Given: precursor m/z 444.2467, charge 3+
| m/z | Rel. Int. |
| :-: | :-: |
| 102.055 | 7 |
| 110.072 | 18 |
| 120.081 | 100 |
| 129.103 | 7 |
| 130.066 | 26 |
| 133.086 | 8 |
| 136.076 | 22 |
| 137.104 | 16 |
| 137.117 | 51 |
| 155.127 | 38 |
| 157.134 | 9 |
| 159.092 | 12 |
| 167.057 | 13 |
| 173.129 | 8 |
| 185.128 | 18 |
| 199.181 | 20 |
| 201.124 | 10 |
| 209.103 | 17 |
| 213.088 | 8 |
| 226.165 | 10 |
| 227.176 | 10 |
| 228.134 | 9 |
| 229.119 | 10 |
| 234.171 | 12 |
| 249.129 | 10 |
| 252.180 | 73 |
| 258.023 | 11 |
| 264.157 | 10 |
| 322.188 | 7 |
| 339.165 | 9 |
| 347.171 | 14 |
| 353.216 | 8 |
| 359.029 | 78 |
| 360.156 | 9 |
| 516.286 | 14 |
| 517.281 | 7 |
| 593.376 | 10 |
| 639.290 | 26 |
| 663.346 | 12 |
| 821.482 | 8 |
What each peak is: 155.127 -> y1 | 252.180 -> y2 | 593.376 -> y5 | 339.165 -> b3 | 639.290 -> b5 | 137.117 -> y1-H2O | 234.171 -> y2-H2O | 159.092 -> imm(W)
Interpretation: GR[+10.0083]DWNVDLIPK[+8.0142]
Posterior probability: 0.99
Chemical formula: C47[13C]12H93N11[15N]6O17 | Theoretical neutral mass: 1329.7160 Da | Explained intensity: 30% | Backbone bonds with an ion: 5 of 10 | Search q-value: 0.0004 | Precursor neutral mass: 1329.718 Da

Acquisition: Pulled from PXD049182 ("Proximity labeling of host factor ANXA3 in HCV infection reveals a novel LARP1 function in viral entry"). The sample: organism: Homo sapiens; hepatitis C virus; strain: Huh7.5; material: cell lysate streptavidin pull-down; extract: biotinylated proteins, streptavidin enrichment, in-gel trypsin digest. Proteins were digested with trypsin. Spectra were recorded on Q Exactive using HCD fragmentation.